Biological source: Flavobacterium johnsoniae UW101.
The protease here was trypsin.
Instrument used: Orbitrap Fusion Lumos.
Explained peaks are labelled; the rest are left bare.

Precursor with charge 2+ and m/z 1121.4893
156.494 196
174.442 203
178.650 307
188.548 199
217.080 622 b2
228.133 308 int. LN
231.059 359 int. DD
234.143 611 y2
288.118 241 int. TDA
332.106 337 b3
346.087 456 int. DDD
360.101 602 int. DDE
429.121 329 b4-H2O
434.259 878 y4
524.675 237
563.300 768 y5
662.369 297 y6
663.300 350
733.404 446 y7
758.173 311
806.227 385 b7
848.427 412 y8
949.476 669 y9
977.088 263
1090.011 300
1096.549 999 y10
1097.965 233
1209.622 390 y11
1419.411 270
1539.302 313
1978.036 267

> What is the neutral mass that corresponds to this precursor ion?
2240.964 Da, i.e. (m/z − 1.00728) × 2.

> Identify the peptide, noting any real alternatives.
1. TDDDEDDLNIFTDAVESLSK, 0.99

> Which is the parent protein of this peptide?
Response regulator receiver protein (Fjoh_3361, A5FEJ7), residues 35 to 54.

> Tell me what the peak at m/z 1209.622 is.
Identity of m/z 1209.622: y11 - the last 11 residues (IFTDAVESLSK), charge 1+.